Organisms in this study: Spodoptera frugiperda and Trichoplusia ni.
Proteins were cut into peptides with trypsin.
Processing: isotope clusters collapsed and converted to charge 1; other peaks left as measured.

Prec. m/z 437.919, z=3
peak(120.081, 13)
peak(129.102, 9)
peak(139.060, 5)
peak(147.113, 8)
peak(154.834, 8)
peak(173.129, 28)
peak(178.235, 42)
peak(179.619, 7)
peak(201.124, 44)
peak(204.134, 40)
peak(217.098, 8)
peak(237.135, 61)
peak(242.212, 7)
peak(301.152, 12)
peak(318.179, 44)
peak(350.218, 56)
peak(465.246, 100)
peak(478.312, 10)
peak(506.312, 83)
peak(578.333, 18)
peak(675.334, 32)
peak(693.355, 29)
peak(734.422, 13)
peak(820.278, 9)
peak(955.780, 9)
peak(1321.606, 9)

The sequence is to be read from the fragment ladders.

The neutral mass of the precursor (m/z 437.919, 3+) is 1310.735 Da.

Start at 19.018 (water plus a proton) and follow the y series from the C-terminus:
y1 147.113: +128.095 = K
y2 204.134: +57.021 = G
y3 318.179: +114.045 = N
y4 465.246: +147.067 = F
y5 578.333: +113.087 = L/I
y6 693.355: +115.022 = D
From the final y ion to the whole peptide (MH+): 618.39 = a gap of unknown composition

The b ladder begins at 1.007 (a proton) and is read from the N-terminus:
b2 237.135: +236.128 = a gap that fits H + V (order open)
b3 350.218: +113.083 = L/I
b? 506.312: +156.094 = a gap that fits R, or G + V (order open)
b? 734.422: +228.110 = a gap that fits D + L/I, or E + V, or M + P (order open)

The complement of y 693.355 lies 113.08 from b 506.312: L/I

Sequence with mass gaps: <gap 236.128>L<gap 156.094>LDLFNGK. Mass does not tell L from I, so L stands for either.

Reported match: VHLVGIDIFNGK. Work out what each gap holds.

236.128 Da is VH, whose residues add up to 236.127.
156.094 Da is VG, whose residues add up to 156.090.
Its calculated mass is 1310.735 Da, and the precursor gives 1310.735.

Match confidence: 99%
Peak annotations:
  120.081 imm F
  129.102 y1-H2O
  147.113 y1
  204.134 y2
  237.135 b2
  301.152 y3-NH3
  318.179 y3
  350.218 b3
  465.246 y4
  478.312 a5
  506.312 b5
  578.333 y5
  693.355 y6
  734.422 b7